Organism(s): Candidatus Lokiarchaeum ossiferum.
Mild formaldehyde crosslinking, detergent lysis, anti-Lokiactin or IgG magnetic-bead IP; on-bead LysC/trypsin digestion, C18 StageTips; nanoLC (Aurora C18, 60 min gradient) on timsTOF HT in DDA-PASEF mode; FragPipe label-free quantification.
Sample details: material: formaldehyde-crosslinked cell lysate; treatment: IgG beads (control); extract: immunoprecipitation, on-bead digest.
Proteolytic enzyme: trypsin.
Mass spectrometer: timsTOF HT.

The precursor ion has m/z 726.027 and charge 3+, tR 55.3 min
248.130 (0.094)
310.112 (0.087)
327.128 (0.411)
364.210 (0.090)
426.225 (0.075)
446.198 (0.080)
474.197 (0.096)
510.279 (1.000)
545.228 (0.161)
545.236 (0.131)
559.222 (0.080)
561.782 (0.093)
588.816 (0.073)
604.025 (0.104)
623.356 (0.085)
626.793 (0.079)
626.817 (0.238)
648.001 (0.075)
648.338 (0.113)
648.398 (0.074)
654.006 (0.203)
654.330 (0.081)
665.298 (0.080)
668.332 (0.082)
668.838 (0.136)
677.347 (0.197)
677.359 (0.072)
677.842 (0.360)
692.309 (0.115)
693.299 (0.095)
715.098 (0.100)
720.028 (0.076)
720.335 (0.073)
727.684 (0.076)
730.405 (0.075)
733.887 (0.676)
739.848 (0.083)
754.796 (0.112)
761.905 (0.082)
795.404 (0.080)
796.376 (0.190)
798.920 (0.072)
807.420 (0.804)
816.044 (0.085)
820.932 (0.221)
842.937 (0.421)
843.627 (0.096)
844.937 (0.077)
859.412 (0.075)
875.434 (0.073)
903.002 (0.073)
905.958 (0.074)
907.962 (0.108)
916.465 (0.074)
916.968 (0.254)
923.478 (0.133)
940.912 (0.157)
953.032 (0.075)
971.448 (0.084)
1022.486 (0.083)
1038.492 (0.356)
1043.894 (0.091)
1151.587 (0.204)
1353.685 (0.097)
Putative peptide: ESQFAFLTTLDENGLPHTR
Certainty: 99%
Mods: none; Chemical formula: C96H146N26O32; Theoretical neutral mass: 2175.0596 Da; Share of listed intensity explained: 58%; Bond coverage: 12 of 18; Protein match: Pyridoxamine 5'-phosphate oxidase N-terminal domain-containing protein (NEF87_000884, A0ABY6HPV0); Order not fixed by the main ion series: E1-S2, E12-G14, P16-R19
Peaks accounted for:
510.279: y4
807.420: y14++
733.887: y13++
842.937: y15++
327.128: b3-H2O
1038.492: y9
626.817: y11++
1151.587: y10
654.006: y17+++
677.347: y12++
668.838: y12-NH3++
923.478: y8
545.236: b5-H2O
692.309: b6-H2O
907.962: y16-NH3++
1353.685: y12
474.197: b4-H2O
693.299: b6-NH3
623.356: y5
668.332: y12-H2O++
720.028: prec-H2O+++
916.465: y16++
798.920: y14-NH3++